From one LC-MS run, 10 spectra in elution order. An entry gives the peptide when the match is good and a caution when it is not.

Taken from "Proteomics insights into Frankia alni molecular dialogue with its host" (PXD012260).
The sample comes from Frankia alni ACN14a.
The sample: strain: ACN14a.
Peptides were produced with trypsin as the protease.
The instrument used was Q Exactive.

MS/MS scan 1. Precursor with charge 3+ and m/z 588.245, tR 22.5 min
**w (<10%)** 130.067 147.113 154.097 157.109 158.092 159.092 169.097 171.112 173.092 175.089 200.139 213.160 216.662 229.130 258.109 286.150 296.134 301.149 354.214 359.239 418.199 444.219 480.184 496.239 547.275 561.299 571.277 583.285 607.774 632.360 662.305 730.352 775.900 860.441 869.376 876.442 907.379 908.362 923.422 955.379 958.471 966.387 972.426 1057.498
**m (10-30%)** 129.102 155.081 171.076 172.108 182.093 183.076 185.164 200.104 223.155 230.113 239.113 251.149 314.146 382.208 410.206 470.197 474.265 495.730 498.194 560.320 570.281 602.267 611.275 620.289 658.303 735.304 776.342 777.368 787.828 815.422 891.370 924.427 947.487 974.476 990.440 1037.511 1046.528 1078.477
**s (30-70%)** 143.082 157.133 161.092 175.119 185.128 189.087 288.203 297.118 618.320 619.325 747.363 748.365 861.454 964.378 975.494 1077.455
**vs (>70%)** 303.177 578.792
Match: STSGDTHLGGDDW[Oxidation]DQR
Estimated probability: 0.75
Close rivals: none
Ion assignments:
175.12	y1
303.18	y2
418.20	y3
620.29	y4
735.30	y5
964.38	y8
1077.46	y9
607.77	y10²⁺
787.83	y14²⁺
189.09	b2
157.11	y1-H2O
158.09	y1-NH3
286.15	y2-NH3
602.27	y4-H2O
171.08	b2-H2O
258.11	b3-H2O
161.09	a2
159.09	W immonium

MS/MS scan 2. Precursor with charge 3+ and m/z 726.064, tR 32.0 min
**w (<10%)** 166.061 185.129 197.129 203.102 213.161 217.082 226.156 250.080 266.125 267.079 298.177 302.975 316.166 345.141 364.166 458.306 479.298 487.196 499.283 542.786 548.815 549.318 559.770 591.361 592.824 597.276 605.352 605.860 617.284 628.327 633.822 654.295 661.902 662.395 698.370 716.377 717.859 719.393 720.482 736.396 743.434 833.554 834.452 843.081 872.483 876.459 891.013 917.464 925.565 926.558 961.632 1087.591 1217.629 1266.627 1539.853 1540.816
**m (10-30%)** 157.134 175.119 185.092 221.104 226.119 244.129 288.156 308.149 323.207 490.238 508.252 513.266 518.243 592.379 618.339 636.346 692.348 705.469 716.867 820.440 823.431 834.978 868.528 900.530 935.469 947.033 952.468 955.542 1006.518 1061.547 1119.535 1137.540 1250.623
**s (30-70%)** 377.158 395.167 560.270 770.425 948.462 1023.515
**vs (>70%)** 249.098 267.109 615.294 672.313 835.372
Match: EHQLKPPKGVLLYGPPGC[Carbamidomethyl]GK with an M+1 precursor
Estimated probability: 0.99
Close rivals: none
Theoretical neutral mass: 2174.1670 Da
Intensity explained: 56%
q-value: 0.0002
Taxon: Frankia alni
Ion assignments:
364.17	y3
518.24	y5
615.29	y6
308.15	y6²⁺
672.31	y7
835.37	y8
948.46	y9
1061.55	y10
1217.63	y12
770.43	y15²⁺
891.01	y17²⁺
267.11	b2
395.17	b3
508.25	b4
636.35	b5
249.10	b2-H2O
377.16	b3-H2O
490.24	b4-H2O
618.34	b5-H2O
716.38	b6-NH3
499.28	b9-H2O²⁺
548.82	b10-H2O²⁺
661.90	b12-H2O²⁺
662.40	b12-NH3²⁺
743.43	b13-H2O²⁺
1006.52	b19-NH3²⁺
213.16	int(VL)
226.16	int(KP)
266.13	int(HQ)
323.21	int(KPP)
479.30	int(PPKGV)
592.38	int(PPKGVL)
549.32	b10-H2O²⁺ M+1

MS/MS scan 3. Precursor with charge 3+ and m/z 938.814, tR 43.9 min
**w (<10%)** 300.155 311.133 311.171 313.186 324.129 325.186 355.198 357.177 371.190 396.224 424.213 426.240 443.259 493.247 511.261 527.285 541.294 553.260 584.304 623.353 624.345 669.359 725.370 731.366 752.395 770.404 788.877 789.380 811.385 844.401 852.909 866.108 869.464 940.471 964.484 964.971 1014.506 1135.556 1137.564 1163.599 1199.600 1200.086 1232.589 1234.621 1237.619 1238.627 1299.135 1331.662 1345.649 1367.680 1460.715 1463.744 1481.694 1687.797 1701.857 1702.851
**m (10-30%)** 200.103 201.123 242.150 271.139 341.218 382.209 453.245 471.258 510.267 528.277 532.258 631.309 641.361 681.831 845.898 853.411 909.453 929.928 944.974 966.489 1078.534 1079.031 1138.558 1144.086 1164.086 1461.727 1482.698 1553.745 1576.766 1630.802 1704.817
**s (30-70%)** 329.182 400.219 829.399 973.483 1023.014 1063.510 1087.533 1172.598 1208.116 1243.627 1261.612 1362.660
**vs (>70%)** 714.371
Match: SLQAAGLEVGAIQDVTPTPHN[Deamidated]GC[Carbamidomethyl]RPPK
Estimated probability: 0.99
Close rivals: none
Theoretical neutral mass: 2813.4130 Da
Intensity explained: 78%
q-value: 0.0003
Taxon: Frankia alni
Ion assignments:
341.22	y3
714.37	y6
829.40	y7
1063.51	y9
532.26	y9²⁺
1261.61	y11
631.31	y11²⁺
1362.66	y12
681.83	y12²⁺
1461.73	y13
731.37	y13²⁺
1576.77	y14
788.88	y14²⁺
1704.82	y15
852.91	y15²⁺
909.45	y16²⁺
944.97	y17²⁺
973.48	y18²⁺
1023.01	y19²⁺
1087.53	y20²⁺
1144.09	y21²⁺
1172.60	y22²⁺
1208.12	y23²⁺
1243.63	y24²⁺
201.12	b2
329.18	b3
400.22	b4
471.26	b5
528.28	b6
641.36	b7
770.40	b8
1237.62	b24²⁺
1687.80	y15-NH3
844.40	y15-NH3²⁺
964.48	y18-H2O²⁺
964.97	y18-NH3²⁺
1014.51	y19-NH3²⁺
1078.53	y20-H2O²⁺
1079.03	y20-NH3²⁺
1135.56	y21-NH3²⁺
1164.09	y22-NH3²⁺
1199.60	y23-NH3²⁺
1234.62	y24-H2O²⁺
1299.14	y25-NH3²⁺
311.17	b3-H2O
382.21	b4-H2O
453.25	b5-H2O
510.27	b6-H2O
623.35	b7-H2O
752.40	b8-H2O
443.26	a5
200.10	int(QA)
242.15	int(LQ)
271.14	int(QAA)
300.16	int(GLE)
313.19	int(LQA)
357.18	int(IQD)
371.19	int(AGLE)
789.38	y14²⁺ M+1
853.41	y15²⁺ M+1

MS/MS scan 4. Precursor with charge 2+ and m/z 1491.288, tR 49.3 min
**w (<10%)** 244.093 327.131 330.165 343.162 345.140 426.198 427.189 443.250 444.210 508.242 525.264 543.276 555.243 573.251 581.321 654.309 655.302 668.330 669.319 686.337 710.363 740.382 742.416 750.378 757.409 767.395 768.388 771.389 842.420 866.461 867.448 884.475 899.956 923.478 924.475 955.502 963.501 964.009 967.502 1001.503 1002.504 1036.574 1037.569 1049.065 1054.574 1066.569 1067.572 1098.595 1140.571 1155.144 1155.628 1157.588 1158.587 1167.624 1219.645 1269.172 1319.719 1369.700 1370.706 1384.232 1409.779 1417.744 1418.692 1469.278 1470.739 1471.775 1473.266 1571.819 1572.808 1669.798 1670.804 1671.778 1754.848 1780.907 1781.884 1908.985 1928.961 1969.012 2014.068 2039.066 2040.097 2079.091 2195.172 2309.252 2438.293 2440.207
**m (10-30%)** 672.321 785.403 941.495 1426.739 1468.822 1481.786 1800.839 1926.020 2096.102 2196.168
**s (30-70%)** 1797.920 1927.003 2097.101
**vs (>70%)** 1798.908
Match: VNETVEIVGIKPETTTTTVTGVEMFRK with an M+2 precursor
Estimated probability: 0.99
Close rivals: none
Theoretical neutral mass: 2978.5634 Da
Intensity explained: 65%
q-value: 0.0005
Taxon: Frankia alni
Ion assignments:
581.32	y4
710.36	y5
866.46	y7
967.50	y8
1066.57	y9
1167.62	y10
1369.70	y12
1470.74	y13
1571.82	y14
1797.92	y16
1926.02	y17
963.50	y17²⁺
2039.07	y18
2096.10	y19
2195.17	y20
343.16	b3
444.21	b4
543.28	b5
672.32	b6
785.40	b7
884.48	b8
941.50	b9
1054.57	b10
842.42	y15-NH3²⁺
1908.99	y17-NH3
2079.09	y19-NH3
426.20	b4-H2O
427.19	b4-NH3
525.26	b5-H2O
654.31	b6-H2O
655.30	b6-NH3
767.40	b7-H2O
768.39	b7-NH3
867.45	b8-NH3
923.48	b9-H2O
924.48	b9-NH3
1036.57	b10-H2O
2097.10	b20-NH3
1049.07	b20-NH3²⁺
757.41	a7
1481.79	precursor-NH3²⁺
244.09	int(NE)
327.13	int(NET-H2O)
330.17	int(ETV)
345.14	int(NET)
443.25	int(TVEI)
964.01	y17²⁺ M+1
1037.57	b10-H2O M+1
1067.57	y9 M+1
1370.71	y12 M+1
1798.91	y16 M+1
2196.17	y20 M+1

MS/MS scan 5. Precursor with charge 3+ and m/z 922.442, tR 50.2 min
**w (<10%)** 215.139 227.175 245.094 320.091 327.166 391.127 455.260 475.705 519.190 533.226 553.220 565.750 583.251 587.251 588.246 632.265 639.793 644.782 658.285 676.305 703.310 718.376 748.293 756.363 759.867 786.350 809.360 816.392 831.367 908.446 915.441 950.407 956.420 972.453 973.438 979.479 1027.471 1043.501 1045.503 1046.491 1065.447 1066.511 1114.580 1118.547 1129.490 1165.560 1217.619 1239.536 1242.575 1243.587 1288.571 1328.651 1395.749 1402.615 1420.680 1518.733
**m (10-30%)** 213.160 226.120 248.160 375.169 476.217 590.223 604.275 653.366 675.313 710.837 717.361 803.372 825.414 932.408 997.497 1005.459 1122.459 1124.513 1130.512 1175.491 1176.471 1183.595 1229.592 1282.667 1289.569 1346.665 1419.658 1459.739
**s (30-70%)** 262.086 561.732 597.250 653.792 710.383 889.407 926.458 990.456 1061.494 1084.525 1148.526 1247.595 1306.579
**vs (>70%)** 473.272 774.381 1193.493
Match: NMITGAAQM[Dioxidation]DGAILVVSATDGPM[Oxidation]PQTK
Estimated probability: 0.50
Close rivals: NM[Dioxidation]ITGAAQMDGAILVVSATDGPM[Oxidation]PQTK (0.35)
Positional isomers that this scan does not fully resolve.
Taxon: Frankia alni
Ion assignments for the first candidate:
248.16	y2
473.27	y4
717.36	y6
774.38	y7
889.41	y8
990.46	y9
1061.49	y10
1148.53	y11
1247.60	y12
1346.67	y13
1459.74	y14
950.41	b9
1122.46	b11
1193.49	b12
1306.58	b13
1419.66	b14
1518.73	b15
455.26	y4-H2O
653.37	y6-CH4SO
710.38	y7-CH4SO
756.36	y7-H2O
825.41	y8-CH4SO
926.46	y9-CH4SO
972.45	y9-H2O
973.44	y9-NH3
997.50	y10-CH4SO
1084.53	y11-CH4SO
1130.51	y11-H2O
1183.60	y12-CH4SO
1229.59	y12-H2O
1282.67	y13-CH4SO
1328.65	y13-H2O
1395.75	y14-CH4SO
1045.50	y20-NH3²⁺
1175.49	b12-H2O
1176.47	b12-NH3
1288.57	b13-H2O
213.16	int(LV)
215.14	int(IT)
226.12	int(PQ)
227.18	int(IL)
245.09	int(PM[Oxidation])
327.17	int(PQT)
1289.57	b13-H2O M+1

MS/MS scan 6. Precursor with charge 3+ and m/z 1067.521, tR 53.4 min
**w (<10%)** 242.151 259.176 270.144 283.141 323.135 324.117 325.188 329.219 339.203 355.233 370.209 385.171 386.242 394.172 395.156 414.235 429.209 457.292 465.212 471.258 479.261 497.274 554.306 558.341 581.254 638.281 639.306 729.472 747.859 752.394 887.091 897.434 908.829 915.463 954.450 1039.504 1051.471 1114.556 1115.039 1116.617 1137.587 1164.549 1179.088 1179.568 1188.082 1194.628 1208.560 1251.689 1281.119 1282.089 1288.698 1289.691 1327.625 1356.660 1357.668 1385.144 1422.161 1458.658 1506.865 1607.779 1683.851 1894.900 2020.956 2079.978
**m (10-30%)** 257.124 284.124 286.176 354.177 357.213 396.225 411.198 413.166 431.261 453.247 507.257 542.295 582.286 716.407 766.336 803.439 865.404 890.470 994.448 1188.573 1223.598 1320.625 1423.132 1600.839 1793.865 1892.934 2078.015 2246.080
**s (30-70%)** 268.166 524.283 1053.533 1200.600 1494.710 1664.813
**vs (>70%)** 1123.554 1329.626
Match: ATLAGQPDAEPAGQVEGIYMFYSSGTTGRPK with an M+1 precursor
Estimated probability: 0.99
Close rivals: none
Theoretical neutral mass: 3198.5292 Da
Intensity explained: 73%
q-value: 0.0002
Taxon: Frankia alni
Ion assignments:
457.29	y4
558.34	y5
716.41	y7
803.44	y8
890.47	y9
1053.53	y10
1200.60	y11
1494.71	y13
747.86	y13²⁺
1607.78	y14
1664.81	y15
1793.87	y16
897.43	y16²⁺
1892.93	y17
2020.96	y18
2078.02	y19
1039.50	y19²⁺
2246.08	y21
1123.55	y21²⁺
1188.08	y22²⁺
1223.60	y23²⁺
1281.12	y24²⁺
1329.63	y25²⁺
1422.16	y27²⁺
286.18	b3
357.21	b4
414.24	b5
542.30	b6
954.45	b10
1179.57	b13
1114.56	y21-H2O²⁺
1115.04	y21-NH3²⁺
1179.09	y22-H2O²⁺
1320.63	y25-H2O²⁺
1385.14	y26-NH3²⁺
268.17	b3-H2O
339.20	b4-H2O
396.23	b5-H2O
524.28	b6-H2O
329.22	a4
386.24	a5
242.15	int(LAG)
257.12	int(AGQ)
283.14	int(GQP)
284.12	int(PDA)
354.18	int(AGQP)
370.21	int(LAGQ)
395.16	int(YSSG)
413.17	int(PDAE)
453.25	int(PAGQV)
581.25	int(PDAEPA)
582.29	int(PAGQVE)

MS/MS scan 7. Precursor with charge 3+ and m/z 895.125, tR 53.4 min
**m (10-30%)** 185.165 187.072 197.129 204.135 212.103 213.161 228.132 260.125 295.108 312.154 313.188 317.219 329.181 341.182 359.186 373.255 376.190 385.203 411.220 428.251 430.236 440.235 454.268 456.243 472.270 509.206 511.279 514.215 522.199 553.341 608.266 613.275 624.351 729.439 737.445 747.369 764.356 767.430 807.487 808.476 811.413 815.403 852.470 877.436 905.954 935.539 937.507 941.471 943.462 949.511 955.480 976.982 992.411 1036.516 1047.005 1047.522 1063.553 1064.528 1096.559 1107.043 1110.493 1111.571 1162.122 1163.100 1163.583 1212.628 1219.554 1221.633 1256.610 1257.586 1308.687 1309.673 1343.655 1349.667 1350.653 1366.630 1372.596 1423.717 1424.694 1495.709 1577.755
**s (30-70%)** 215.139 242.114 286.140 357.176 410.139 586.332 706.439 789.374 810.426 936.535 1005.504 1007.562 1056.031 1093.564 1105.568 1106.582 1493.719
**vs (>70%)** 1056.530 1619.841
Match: TGTVLVTGAAGFIGSHTC[Carbamidomethyl]VDLLAAGHR with an M+2 precursor
Estimated probability: 0.90
Close rivals: none
Theoretical neutral mass: 2680.3755 Da
Intensity explained: 35%
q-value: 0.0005
Taxon: Frankia alni
Ion assignments:
440.24	y4
511.28	y5
624.35	y6
737.45	y7
852.47	y8
1111.57	y10
1212.63	y11
1349.67	y12
1493.72	y14
747.37	y14²⁺
877.44	y16²⁺
905.95	y17²⁺
941.47	y18²⁺
976.98	y19²⁺
1005.50	y20²⁺
1056.03	y21²⁺
1105.57	y22²⁺
1162.12	y23²⁺
260.13	b3
359.19	b4
472.27	b5
1093.56	y10-H2O
1047.01	y21-H2O²⁺
1047.52	y21-NH3²⁺
1096.56	y22-H2O²⁺
242.11	b3-H2O
341.18	b4-H2O
454.27	b5-H2O
553.34	b6-H2O
313.19	int(LAAG)
329.18	int(VTGA)
1056.53	y21²⁺ M+1

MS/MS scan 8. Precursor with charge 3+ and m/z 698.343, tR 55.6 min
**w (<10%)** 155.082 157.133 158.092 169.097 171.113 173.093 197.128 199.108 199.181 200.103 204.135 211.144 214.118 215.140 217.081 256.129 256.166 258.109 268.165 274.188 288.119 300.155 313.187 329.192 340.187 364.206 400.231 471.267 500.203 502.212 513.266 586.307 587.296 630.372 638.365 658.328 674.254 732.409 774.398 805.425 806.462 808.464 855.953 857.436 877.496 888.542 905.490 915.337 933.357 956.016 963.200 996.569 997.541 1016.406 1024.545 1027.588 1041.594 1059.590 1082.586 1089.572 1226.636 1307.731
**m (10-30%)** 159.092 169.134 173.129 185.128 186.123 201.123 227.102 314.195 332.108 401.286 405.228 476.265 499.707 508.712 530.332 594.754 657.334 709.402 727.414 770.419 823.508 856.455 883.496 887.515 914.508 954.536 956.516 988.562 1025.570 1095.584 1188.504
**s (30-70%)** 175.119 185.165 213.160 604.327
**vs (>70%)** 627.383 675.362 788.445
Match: TN[Deamidated]DVAGDGTTTATVLAQAMVR
Estimated probability: 0.98
Close rivals: none
Theoretical neutral mass: 2092.0106 Da
Intensity explained: 32%
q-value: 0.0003
Taxon: Frankia alni
Ion assignments:
175.12	y1
274.19	y2
405.23	y3
476.27	y4
604.33	y5
675.36	y6
788.45	y7
887.52	y8
988.56	y9
1059.59	y10
217.08	b2
332.11	b3
502.21	b5
674.25	b7
158.09	y1-NH3
587.30	y5-NH3
658.33	y6-NH3
1041.59	y10-H2O
1016.41	b11-H2O
1188.50	b13-H2O
313.19	int(LAQ)

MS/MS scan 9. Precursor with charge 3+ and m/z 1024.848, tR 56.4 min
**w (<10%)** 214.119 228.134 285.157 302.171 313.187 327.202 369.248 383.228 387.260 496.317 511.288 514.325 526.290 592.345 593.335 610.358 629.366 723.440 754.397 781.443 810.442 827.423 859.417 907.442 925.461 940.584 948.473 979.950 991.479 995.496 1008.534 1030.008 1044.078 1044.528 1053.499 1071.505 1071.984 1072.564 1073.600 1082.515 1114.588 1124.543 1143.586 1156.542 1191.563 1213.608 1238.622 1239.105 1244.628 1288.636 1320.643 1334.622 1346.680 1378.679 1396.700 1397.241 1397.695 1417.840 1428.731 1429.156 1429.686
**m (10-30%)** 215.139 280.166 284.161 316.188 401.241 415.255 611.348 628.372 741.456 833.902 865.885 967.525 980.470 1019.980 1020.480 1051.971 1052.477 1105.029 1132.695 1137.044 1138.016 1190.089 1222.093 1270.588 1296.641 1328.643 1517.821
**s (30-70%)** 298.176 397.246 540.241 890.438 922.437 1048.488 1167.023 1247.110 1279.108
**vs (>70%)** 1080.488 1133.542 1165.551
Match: ITTVVNIGIGGSDLGPAM[Oxidation]AYEALRDYSDR with an M+2 precursor
Estimated probability: 0.98
Close rivals: none
Theoretical neutral mass: 3069.5077 Da
Intensity explained: 72%
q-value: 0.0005
Taxon: Frankia alni
Ion assignments:
540.24	y4
995.50	y8
1124.54	y9
865.89	y15²⁺
922.44	y16²⁺
979.95	y17²⁺
1051.97	y19²⁺
1080.49	y20²⁺
1137.04	y21²⁺
1165.55	y22²⁺
1222.09	y23²⁺
1279.11	y24²⁺
1328.64	y25²⁺
215.14	b2
316.19	b3
415.26	b4
514.33	b5
628.37	b6
741.46	b7
907.44	y7-NH3
1270.59	y10-NH3
833.90	y15-CH4SO²⁺
890.44	y16-CH4SO²⁺
1019.98	y19-CH4SO²⁺
1048.49	y20-CH4SO²⁺
1071.98	y20-NH3²⁺
1105.03	y21-CH4SO²⁺
1133.54	y22-CH4SO²⁺
1156.54	y22-H2O²⁺
1190.09	y23-CH4SO²⁺
1247.11	y24-CH4SO²⁺
1296.64	y25-CH4SO²⁺
298.18	b3-H2O
397.25	b4-H2O
496.32	b5-H2O
610.36	b6-H2O
611.35	b6-NH3
723.44	b7-H2O
781.44	b8-NH3
387.26	a4
214.12	int(VN)
228.13	int(NI)
284.16	int(TTV-H2O)
285.16	int(NIG)
302.17	int(TTV)
313.19	int(VVN)
327.20	int(VNI)
401.24	int(TTVV)
1020.48	y19-CH4SO²⁺ M+1
1052.48	y19²⁺ M+1

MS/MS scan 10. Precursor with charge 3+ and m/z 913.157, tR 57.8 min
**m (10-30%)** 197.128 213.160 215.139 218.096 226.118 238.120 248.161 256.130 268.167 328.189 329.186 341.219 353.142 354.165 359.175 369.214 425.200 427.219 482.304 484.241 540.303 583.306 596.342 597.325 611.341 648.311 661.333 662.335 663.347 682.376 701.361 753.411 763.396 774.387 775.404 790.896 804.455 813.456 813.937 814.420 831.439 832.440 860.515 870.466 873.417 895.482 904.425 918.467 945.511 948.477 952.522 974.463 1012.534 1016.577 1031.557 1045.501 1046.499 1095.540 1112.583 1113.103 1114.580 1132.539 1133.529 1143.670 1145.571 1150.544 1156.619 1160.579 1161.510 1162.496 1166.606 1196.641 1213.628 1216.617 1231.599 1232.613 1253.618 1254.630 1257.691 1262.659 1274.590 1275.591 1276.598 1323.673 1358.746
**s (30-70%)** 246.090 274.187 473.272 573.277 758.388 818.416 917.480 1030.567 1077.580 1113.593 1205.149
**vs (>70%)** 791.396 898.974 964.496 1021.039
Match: LVDPSALIMGLTAENVHDRFPAITR with an M+1 precursor
Estimated probability: 0.99
Close rivals: none
Theoretical neutral mass: 2735.4429 Da
Intensity explained: 32%
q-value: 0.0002
Taxon: Frankia alni
Ion assignments:
860.52	y7
1112.58	y9
663.35	y11²⁺
763.40	y13²⁺
813.94	y14²⁺
870.47	y15²⁺
898.97	y16²⁺
964.50	y17²⁺
1021.04	y18²⁺
1077.58	y19²⁺
1113.10	y20²⁺
1156.62	y21²⁺
1205.15	y22²⁺
1262.66	y23²⁺
213.16	b2
328.19	b3
583.31	b6
597.33	y10-H2O²⁺
1012.53	y18-NH3²⁺
1196.64	y22-NH3²⁺
238.12	int(PSA-H2O)
256.13	int(PSA)
369.21	int(PSAL)
1113.59	y9 M+1